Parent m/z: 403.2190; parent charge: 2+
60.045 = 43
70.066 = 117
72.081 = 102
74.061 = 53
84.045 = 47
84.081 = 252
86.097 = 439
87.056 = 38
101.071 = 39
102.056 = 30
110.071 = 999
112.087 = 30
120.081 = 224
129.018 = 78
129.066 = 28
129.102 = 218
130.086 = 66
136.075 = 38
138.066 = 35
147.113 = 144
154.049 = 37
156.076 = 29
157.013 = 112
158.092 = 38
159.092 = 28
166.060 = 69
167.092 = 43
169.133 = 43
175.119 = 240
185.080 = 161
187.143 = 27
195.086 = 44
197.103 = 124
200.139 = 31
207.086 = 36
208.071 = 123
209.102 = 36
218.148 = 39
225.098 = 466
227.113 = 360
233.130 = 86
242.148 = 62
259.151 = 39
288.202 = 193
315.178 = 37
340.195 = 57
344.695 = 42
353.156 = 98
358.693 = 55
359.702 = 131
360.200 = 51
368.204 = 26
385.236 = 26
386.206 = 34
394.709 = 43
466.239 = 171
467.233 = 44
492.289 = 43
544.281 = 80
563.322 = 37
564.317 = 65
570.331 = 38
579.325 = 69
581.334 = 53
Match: SHQLIHA
Conf.: 0.98
Modifications: none
Molecular formula: C35H56N12O10
Calculated monoisotopic mass: 804.4242 Da
Matched intensity: 51%
Bond coverage: 6 of 6
Measured neutral mass: 804.423 Da
Peptide ends: one end was not made by the enzyme
Stretches of unproven order: none
Matched peaks: a1 (60.045), immonium Q-NH3 (84.045), immonium L/I (86.097), immonium Q (101.071), immonium H (110.071), a2 (197.103), b2-H2O (207.086), y2-H2O (209.102), b2 (225.098), y2 (227.113), int. QL (242.148), y3 (340.195), b3 (353.156), b6^2 (358.693), y6^2 (359.702), p-NH3^2 (394.709), b4 (466.239), int. HQLI (492.289), y5-NH3 (564.317), b5 (579.325), y5 (581.334)

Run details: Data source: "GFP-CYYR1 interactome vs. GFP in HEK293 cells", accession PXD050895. The sample was obtained from Homo sapiens. Recorded for this sample: strain: HEK293; material: cell lysate; extract: GFP-Trap affinity pull-down. Cleaved with trypsin. Fragmentation by HCD; spectra measured on Q Exactive HF-X.